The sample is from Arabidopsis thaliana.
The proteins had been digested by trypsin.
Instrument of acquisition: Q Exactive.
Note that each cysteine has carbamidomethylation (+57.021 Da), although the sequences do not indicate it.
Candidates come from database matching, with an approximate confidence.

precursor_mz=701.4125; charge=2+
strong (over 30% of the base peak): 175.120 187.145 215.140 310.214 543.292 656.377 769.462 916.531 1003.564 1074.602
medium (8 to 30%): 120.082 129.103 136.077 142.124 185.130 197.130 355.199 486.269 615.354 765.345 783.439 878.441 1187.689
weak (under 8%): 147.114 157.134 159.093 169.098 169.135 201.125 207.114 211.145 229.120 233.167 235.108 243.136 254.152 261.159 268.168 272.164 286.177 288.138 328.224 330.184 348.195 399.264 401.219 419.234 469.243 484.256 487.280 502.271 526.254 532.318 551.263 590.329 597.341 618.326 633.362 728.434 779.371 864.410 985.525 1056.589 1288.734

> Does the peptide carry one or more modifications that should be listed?
No.

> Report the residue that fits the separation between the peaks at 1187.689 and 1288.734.
For a gap of 101.045, the match is threonine (T), with residue mass 101.048.

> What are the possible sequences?
ITIASFLLGPVDR
Probability correct: 0.99

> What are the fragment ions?
y1 +R at 175.120 | y4 +PVD at 486.269 | y5 +G at 543.292 | y6 +L at 656.377 | y7 +L at 769.462 | y8 +F at 916.531 | y9 +S at 1003.564 | y10 +A at 1074.602 | y11 +I at 1187.689 | y12 +T at 1288.734 | b2 +IT at 215.140 | b3 +I at 328.224 | b4 +A at 399.264 | b6 +SF at 633.362 | y4-NH3 at 469.243 | y10-H2O at 1056.589 | b2-H2O at 197.130 | b3-H2O at 310.214 | b6-H2O at 615.354 | b7-H2O at 728.434 | a2 at 187.145 | IA-CO internal at 157.134 | IA internal at 185.130 | SF-CO internal at 207.114 | FL-CO internal at 233.167 | SF internal at 235.108 | GPV internal at 254.152 | FL internal at 261.159 | LGP internal at 268.168 | IAS internal at 272.164 | TIA internal at 286.177 | SFL-H2O internal at 330.184 | SFL internal at 348.195 | IASF internal at 419.234 | imm. F at 120.082

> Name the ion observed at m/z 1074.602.
That's y10 at m/z 1074.602, in other words the last 10 residues (ASFLLGPVDR), charge 1+.

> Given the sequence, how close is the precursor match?
Calculated m/z 701.4087 implies an error of +5.5 ppm.

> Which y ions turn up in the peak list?
y1, y4, y5, y6, y7, y8, y9, y10, y11 and y12.